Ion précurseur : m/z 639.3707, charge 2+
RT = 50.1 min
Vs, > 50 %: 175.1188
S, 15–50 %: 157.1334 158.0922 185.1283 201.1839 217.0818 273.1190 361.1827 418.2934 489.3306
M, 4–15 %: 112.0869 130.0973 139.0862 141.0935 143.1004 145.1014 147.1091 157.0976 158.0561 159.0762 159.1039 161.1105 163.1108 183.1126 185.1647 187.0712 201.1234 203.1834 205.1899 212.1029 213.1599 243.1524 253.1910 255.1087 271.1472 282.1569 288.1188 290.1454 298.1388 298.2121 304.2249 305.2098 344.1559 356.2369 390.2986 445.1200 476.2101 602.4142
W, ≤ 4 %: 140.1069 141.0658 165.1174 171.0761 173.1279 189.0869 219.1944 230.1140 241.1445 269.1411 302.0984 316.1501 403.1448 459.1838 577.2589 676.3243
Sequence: (+304.21)-LALVTDADR
Reliability: 99%
Other candidates: -
Modified residues: an iTRAQ 8-plex tag on the N-terminus | Formula: C48[13C]7H96N15[15N]O18 | Precursor mass error: -2.0 ppm | Bonds covered: 8 of 8 | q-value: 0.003 | Neutral mass: 1276.727 Da | Order taken from the database: none
What each peak is:
112.0869: R-17 immonium
157.1334: int. AL-28
158.0922: y1-17
159.0762: int. DA-28
173.1279: int. VT-28
175.1188: y1
183.1126: int. VT-18
185.1283: int. AL
185.1647: int. LV-28
187.0712: int. DA
189.0869: int. TD-28
201.1234: int. VT
213.1599: int. LV
217.0818: int. TD
273.1190: y2-17
288.1188: int. TDA
290.1454: y2
298.1388: int. VTD-18
302.0984: int. DAD
305.2098: cleaved tag
316.1501: int. VTD
344.1559: y3-17
361.1827: y3
390.2986: a1
403.1448: int. TDAD
418.2934: b1
459.1838: y4-17
476.2101: y4
489.3306: b2
577.2589: y5
602.4142: b3
676.3243: y6

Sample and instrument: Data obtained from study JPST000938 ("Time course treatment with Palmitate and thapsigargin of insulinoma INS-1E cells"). Species: Rattus rattus. Recorded for this sample: material: INS-1E insulinoma cells; strain: INS-1E. Proteins were digested with trypsin. Instrument used: LTQ Orbitrap Velos. Fragmentation used: HCD.